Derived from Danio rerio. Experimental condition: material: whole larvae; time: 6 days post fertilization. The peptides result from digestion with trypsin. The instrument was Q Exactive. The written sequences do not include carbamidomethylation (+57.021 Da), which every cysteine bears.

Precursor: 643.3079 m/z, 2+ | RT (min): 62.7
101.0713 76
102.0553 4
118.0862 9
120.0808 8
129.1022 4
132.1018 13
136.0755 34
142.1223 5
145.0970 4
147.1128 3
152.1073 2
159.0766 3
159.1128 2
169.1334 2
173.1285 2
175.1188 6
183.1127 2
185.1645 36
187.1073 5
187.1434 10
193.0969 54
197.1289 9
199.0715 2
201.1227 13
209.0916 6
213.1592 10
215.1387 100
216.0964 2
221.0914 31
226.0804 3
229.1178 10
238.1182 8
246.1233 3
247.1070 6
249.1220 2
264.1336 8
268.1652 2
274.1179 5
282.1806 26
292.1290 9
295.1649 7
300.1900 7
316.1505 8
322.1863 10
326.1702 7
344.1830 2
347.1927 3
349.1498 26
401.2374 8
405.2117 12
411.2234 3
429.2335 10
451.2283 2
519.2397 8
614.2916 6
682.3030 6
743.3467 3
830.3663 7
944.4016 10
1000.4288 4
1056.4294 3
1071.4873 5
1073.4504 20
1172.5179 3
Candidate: LTAGNFYGDAEK (confidence 0.95)
Chemical formula: C57H84N14O20
Monoisotopic mass: 1284.5986 Da
Mass error: +2.0 ppm
Intensity explained: 28%
Bonds covered: 7 of 11
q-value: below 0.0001
Protein match: Calreticulin (calr3b, A0A0R4IL29)
Protein positions: 52-63
Species: Danio rerio
Precursor neutral mass: 1284.601 Da
Order not shown by the fragments: G4-F6, G8-D9, A10-E11
Fragment annotation: b2 at 215.14, immonium Y at 136.08, a2 at 187.14, b2-H2O at 197.13, y5 at 519.24, immonium F at 120.08, y6 at 682.30, immonium E at 102.06, y1-H2O at 129.10, y9 at 1000.43, y3 at 347.19, y1 at 147.11, y11 at 1172.52, b3-H2O at 268.17
Another precursor seems to contribute: LVENSEYEFR, charge 2, m/z 643.31; its peaks: y1 at 175.12, b2 at 213.16, y2 at 322.19, y3 at 451.23, y4 at 614.29, y6 at 830.37, y8 at 1073.45